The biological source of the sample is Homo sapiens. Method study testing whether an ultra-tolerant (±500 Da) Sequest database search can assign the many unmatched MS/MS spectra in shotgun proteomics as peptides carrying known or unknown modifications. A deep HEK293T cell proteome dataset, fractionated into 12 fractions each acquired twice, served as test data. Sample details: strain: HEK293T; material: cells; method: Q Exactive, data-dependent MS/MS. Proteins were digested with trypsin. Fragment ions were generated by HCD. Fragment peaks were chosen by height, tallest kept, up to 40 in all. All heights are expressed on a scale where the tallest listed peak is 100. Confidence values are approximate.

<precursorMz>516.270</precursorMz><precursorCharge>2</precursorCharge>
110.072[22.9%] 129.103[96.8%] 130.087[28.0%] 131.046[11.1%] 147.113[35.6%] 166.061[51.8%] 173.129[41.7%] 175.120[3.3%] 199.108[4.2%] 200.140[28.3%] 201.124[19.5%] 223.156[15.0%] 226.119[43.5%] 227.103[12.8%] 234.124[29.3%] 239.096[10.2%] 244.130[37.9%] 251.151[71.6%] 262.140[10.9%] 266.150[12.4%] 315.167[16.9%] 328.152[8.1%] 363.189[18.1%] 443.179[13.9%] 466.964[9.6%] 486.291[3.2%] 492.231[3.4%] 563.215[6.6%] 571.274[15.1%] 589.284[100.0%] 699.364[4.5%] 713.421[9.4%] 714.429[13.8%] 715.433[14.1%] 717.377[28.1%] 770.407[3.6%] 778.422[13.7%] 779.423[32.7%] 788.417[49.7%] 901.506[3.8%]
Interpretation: [Carbamyl]-SLAKPETDK
Conf.: probable, 90%
Modifications: carbamylation on the N-terminus; Formula: C43H74N12O17; Matched intensity: 60%; Bonds covered: 8 of 8; Taxon: Homo sapiens; Measured neutral mass: 1030.525 Da
Marked peaks: 589.284 = y5, 129.103 = y1-H2O, 788.417 = y7, 226.119 = b2-H2O, 244.130 = b2, 147.113 = y1, 200.140 = internal-AK, 717.377 = y6, 130.087 = y1-NH3, 363.189 = y3, 315.167 = b3, 571.274 = y5-H2O, 443.179 = internal-PETD, 227.103 = internal-PE, 131.046 = b1, 262.140 = y2, 328.152 = internal-PET, 699.364 = y6-H2O, 199.108 = internal-PE-CO, 901.506 = y8, 770.407 = b7, 492.231 = y4